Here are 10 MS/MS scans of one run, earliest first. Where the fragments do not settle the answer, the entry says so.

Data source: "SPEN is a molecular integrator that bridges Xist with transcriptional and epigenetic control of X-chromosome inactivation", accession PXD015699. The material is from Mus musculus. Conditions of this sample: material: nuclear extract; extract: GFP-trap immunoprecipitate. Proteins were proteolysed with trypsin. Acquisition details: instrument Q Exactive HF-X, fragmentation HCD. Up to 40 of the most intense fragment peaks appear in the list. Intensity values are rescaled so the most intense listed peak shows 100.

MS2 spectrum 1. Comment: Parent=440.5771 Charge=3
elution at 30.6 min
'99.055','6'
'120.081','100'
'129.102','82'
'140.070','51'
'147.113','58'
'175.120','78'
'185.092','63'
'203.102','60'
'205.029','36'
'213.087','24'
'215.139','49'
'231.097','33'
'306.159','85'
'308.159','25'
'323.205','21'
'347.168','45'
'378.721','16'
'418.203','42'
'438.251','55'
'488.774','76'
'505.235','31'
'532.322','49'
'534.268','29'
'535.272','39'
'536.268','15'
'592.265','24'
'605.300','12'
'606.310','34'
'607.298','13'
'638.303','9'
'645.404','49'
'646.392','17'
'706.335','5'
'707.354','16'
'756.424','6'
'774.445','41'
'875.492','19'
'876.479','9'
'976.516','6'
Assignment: ETLTTELQTRK (0.99)
Annotated peaks:
129.102 y1-H2O
147.113 y1
203.102 a2
213.087 b2-H2O
231.097 b2
323.205 y5++
378.721 y6-H2O++
438.251 y7++
488.774 y8++
532.322 y4
645.404 y5
774.445 y6
875.492 y7

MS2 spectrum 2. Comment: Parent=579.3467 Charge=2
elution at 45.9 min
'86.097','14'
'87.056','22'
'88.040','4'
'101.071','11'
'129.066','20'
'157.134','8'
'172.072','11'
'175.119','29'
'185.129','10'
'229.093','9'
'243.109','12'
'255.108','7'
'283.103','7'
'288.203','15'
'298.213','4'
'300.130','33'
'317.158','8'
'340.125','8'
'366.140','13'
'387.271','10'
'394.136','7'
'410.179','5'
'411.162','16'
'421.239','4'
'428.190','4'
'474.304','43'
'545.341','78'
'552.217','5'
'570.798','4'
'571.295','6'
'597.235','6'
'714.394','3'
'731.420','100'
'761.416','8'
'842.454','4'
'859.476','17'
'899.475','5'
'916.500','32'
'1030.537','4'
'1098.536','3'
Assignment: ALLWAICVLR (0.70)
Annotated peaks:
86.097 imm. L/I
157.134 a2
175.119 y1
185.129 b2
288.203 y2
298.213 b3
387.271 y3

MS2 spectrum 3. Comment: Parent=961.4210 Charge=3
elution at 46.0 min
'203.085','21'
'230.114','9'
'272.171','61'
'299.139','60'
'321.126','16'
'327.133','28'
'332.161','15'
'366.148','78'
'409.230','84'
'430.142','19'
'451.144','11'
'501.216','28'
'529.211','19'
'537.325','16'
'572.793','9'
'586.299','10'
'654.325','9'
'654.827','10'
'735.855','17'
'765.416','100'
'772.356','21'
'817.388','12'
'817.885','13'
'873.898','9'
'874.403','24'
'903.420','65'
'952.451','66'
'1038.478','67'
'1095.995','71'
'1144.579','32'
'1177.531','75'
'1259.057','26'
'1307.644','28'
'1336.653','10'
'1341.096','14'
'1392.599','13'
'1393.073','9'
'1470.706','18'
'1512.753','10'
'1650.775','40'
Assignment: VCYYYDGDVGNYYYGQGHPMKPHR (0.99)
Annotated peaks:
203.085 b2
299.139 int(YY-CO)
327.133 int(YY)
366.148 b3
409.230 y3
430.142 int(CYY)
451.144 int(YDGD)
501.216 a4
529.211 b4
537.325 y4
572.793 y10++
654.325 y11++
654.827 y11++ M+1
735.855 y12++
765.416 y6
817.388 y13++
817.885 y13++ M+1
874.403 y14++
952.451 y16++
1038.478 y18++
1095.995 y19++
1144.579 y10
1177.531 y20++
1259.057 y21++
1307.644 y11
1470.706 y12

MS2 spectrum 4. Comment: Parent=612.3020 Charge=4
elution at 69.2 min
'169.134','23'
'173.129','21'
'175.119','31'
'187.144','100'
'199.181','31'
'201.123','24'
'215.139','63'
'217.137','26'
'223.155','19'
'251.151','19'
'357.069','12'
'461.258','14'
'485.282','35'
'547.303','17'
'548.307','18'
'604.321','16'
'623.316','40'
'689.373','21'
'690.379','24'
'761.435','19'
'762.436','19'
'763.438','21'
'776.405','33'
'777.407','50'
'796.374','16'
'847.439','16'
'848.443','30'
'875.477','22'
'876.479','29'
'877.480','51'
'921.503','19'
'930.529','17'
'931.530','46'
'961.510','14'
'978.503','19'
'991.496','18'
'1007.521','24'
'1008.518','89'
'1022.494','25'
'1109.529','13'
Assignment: HIGSIDPTCNVADVVKDAYETAK (0.60)
Annotated peaks:
201.123 y2-NH3
223.155 a2
251.151 b2
623.316 b6
1007.521 y9-NH3

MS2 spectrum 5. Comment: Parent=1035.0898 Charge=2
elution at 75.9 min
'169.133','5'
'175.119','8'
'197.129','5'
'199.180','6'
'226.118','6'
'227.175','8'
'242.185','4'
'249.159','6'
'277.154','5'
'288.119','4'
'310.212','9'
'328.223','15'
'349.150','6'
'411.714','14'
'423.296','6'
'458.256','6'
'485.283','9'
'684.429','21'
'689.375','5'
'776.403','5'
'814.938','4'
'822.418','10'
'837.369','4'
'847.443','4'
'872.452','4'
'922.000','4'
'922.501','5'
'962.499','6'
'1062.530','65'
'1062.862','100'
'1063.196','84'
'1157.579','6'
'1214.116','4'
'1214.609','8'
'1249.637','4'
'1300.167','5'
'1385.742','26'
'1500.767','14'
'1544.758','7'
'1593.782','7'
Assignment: LITLKDPQVVCEAASAGLLK (0.90)
Annotated peaks:
199.180 a2
227.175 b2
242.185 y2-H2O
310.212 b3-H2O
328.223 b3
423.296 b4-H2O
684.429 b6
776.403 b15-NH3++
814.938 y16++
922.000 y18++
922.501 y18++ M+1
962.499 y10
1385.742 y14
1500.767 y15

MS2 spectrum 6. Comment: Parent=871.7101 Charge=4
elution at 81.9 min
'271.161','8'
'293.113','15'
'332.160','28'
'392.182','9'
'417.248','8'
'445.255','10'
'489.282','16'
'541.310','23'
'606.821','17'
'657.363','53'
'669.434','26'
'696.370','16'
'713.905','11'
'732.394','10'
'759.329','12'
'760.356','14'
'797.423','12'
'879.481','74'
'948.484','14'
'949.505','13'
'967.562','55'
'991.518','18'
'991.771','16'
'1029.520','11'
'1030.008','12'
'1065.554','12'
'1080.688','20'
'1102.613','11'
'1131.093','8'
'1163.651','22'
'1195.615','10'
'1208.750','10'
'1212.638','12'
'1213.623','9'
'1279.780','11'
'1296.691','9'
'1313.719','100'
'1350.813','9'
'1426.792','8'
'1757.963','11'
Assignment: HSLSSLATAVKEMEEIPAYLPNGTVLKDSVQR (0.90)
Annotated peaks:
332.160 int(PAY)
489.282 y4
657.363 y12++
696.370 b7
713.905 y13++
732.394 y6
797.423 b8
879.481 y16++
949.505 b10-H2O
991.518 y27+++
1029.520 b19++
1102.613 y10
1296.691 y12-NH3
1313.719 y12
1426.792 y13
1757.963 y16

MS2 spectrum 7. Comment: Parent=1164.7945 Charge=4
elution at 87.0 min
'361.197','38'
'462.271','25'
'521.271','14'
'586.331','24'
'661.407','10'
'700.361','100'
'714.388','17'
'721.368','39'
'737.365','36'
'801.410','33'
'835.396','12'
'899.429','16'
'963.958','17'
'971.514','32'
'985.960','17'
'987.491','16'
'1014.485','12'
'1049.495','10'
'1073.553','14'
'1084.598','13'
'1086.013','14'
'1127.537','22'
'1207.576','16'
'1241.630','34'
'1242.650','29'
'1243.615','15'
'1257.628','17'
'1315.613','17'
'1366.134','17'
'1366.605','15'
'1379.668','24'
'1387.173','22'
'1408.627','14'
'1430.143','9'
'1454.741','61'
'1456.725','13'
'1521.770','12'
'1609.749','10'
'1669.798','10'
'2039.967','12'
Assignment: SPILLHPHWDQDTEQETSELESLYQASLQASSHTAYSDWR (0.60)
Annotated peaks:
361.197 y2
661.407 b6
835.396 b14++
899.429 b15++
963.958 b16++
985.960 y17++
1014.485 b17++
1049.495 b18-NH3++
1086.013 y19++
1408.627 y12
1430.143 y25++
1669.798 b14

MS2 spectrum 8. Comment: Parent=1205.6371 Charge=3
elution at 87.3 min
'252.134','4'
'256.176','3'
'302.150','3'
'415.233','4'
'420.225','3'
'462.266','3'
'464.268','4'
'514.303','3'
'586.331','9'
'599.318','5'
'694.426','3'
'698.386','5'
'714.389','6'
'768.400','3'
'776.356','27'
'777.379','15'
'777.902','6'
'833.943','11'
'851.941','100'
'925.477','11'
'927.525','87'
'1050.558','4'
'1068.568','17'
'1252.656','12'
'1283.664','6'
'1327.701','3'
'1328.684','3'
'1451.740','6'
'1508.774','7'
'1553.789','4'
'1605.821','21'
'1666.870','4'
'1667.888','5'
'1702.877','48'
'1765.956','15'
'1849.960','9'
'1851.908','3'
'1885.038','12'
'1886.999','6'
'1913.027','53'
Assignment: VRPVLEGESTPSPGFLVFPPGPAGPSDPPTGLSLSR (0.90)
Annotated peaks:
252.134 int(PPG)
256.176 b2
302.150 int(PGF)
415.233 int(PGFL)
420.225 int(PPGPA)
462.266 y4
464.268 y9++
514.303 int(PGFLV)
599.318 int(PSPGFL)
694.426 b6
768.400 b15-H2O++
833.943 b16++
851.941 y18++
925.477 y19++
927.525 y9
1050.558 b10-H2O
1068.568 b10
1252.656 b12
1283.664 y13
1451.740 y15
1508.774 y16
1553.789 b15
1605.821 y17
1666.870 b16
1702.877 y18
1765.956 b17
1849.960 y19
1913.027 b18

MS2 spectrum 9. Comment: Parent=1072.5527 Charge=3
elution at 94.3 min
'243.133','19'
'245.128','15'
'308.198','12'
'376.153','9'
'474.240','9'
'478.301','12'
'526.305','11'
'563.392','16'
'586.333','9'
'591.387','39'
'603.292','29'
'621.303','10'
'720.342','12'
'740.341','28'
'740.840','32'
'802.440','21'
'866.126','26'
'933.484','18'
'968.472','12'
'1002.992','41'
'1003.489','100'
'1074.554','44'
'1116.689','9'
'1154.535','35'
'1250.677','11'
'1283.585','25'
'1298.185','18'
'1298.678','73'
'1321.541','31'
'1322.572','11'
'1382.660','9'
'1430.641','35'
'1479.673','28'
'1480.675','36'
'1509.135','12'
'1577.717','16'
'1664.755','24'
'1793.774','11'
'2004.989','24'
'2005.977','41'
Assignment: AGTPFFPPLLGIPPLFAPPAQNHDSSFHSR (0.60)
Annotated peaks:
245.128 y2-NH3
308.198 int(PPL)
474.240 b5
478.301 int(PPLLG)
526.305 int(PPLFA)
591.387 int(PPLLGI)
603.292 b6-H2O
621.303 b6
720.342 y6
740.341 y13++
740.840 y13++ M+1
1002.992 y18++
1298.185 y24++
1479.673 y13
1480.675 y13 M+1
2004.989 y18
2005.977 y18 M+1

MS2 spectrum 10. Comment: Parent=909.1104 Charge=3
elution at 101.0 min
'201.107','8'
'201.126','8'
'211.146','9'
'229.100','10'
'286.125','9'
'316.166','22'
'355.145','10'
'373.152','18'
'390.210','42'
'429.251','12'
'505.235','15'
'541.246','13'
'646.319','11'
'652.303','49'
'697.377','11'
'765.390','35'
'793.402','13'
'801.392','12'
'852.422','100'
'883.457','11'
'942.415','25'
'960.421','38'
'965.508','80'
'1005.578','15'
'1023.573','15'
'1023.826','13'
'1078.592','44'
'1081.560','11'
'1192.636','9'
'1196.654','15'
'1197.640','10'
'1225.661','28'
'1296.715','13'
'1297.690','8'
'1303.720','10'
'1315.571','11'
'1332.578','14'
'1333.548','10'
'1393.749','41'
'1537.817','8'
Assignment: QDASEKDSVPMGSPAFLLSLFDGGTR (0.90)
Annotated peaks:
201.107 int(PM-CO)
201.126 int(LS)
229.100 int(PM)
316.166 y3-NH3
373.152 int(PMGS)
390.210 y4
429.251 int(PAFL)
505.235 y5
541.246 int(PMGSPA)
652.303 y6
697.377 y13++
765.390 y7
852.422 y8
883.457 y17++
942.415 b9-H2O
960.421 b9
965.508 y9
1078.592 y10
1225.661 y11
1332.578 b13
1393.749 y13
1537.817 y15